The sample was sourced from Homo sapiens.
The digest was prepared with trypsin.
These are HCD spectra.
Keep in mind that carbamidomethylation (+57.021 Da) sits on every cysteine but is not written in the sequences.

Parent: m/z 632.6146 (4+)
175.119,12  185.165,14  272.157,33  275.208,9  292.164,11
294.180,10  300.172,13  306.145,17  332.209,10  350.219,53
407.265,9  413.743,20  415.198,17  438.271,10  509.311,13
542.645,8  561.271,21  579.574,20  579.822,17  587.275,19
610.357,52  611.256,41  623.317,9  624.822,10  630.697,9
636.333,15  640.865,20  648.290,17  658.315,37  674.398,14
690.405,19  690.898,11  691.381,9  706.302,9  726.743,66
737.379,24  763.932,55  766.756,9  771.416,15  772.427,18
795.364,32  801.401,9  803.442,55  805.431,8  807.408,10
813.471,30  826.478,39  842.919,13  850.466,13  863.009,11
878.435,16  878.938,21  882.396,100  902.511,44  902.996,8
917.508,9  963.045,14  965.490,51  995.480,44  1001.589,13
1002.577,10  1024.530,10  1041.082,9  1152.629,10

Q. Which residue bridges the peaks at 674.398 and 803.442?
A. Here the gap is 129.044, a match for glutamate (E) with its residue mass of 129.043.

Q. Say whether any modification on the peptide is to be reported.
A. Nope.

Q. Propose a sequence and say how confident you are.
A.
* LVHPGVAEVVFVKKDDAITAYKK | firm

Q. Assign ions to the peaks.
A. 185.165 [a2]; 275.208 [y2]; 292.164 [int(YK)]; 332.209 [b3-H2O]; 350.219 [b3]; 438.271 [y3]; 509.311 [y4]; 542.645 [y14+++]; 579.574 [y21++++]; 579.822 [y21++++ isotope]; 610.357 [y5]; 640.865 [y11++]; 674.398 [b7]; 690.405 [y12++]; 726.743 [y20+++]; 763.932 [y13++]; 772.427 [y21+++]; 803.442 [b8]; 813.471 [y14++]; 863.009 [y15++]; 902.511 [b9]; 902.996 [b17++]; 963.045 [y17++]; 1001.589 [b10]; 1024.530 [y9]; 1041.082 [y19++]; 1152.629 [y10]